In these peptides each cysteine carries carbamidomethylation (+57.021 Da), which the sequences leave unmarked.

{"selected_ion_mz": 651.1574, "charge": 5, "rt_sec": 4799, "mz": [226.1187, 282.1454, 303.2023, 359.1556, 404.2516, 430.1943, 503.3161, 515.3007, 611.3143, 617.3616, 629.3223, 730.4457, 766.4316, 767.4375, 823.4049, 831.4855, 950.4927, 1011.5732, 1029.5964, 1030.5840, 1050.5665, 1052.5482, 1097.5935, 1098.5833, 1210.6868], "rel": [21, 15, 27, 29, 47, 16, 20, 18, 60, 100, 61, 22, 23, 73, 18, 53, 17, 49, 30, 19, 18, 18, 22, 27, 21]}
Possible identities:
* EGTNKVPLEIKDLPSGVSAEASPTTINVTVGK: probable
Modified residues: none | Calculated monoisotopic mass: 3250.7297 Da | Error: +6.4 ppm | Matched intensity: 65% | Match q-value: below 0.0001 | Organism: Streptococcus mutans | Measured neutral mass: 3250.751 Da | Order not shown by the fragments: E1-V6, P7-S22, P23-T24, V30-K32
Explained peaks:
303.2023 → y3
404.2516 → y4
503.3161 → y5
617.3616 → y6
730.4457 → y7
831.4855 → y8
1029.5964 → y10
515.3007 → y10^2
629.3223 → b6
1011.5732 → y10-18
611.3143 → b6-18
950.4927 → b9-18
359.1556 → internal SAEA

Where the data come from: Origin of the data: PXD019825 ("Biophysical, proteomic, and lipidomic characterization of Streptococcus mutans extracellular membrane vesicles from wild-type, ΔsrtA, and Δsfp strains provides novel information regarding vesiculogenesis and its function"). Origin (species): Streptococcus mutans serotype C. Recorded for this sample: material: cytoplasmic membrane; medium: Terleckyj defined medium; genotype: srtA deletion. The protease used was trypsin. Instrument of acquisition: Q Exactive HF.